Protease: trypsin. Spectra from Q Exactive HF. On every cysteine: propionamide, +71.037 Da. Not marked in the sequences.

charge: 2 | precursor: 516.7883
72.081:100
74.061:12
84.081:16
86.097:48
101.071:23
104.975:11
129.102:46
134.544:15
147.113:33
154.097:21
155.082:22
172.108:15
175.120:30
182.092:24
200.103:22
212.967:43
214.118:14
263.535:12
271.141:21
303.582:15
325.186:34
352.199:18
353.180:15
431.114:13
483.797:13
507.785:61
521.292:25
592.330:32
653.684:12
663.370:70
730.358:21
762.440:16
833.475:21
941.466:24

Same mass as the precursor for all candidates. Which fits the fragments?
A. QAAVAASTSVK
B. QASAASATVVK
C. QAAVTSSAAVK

It's A: QAAVAASTSVK. Count the b and y ions that match: 8 for A, 3 for B and 6 for C.

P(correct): 0.99
Fragment ions: {"y1": 147.11, "y5": 521.29, "y6": 592.33, "y7": 663.37, "y8": 762.44, "y9": 833.48, "b2": 200.10, "b3": 271.14, "y1-18": 129.10, "b2-18": 182.09, "b4-18": 352.20, "b4-17": 353.18, "a1": 101.07, "a2": 172.11, "parent-18^2+": 507.79, "V immonium": 72.08, "T immonium": 74.06, "K-17 immonium": 84.08}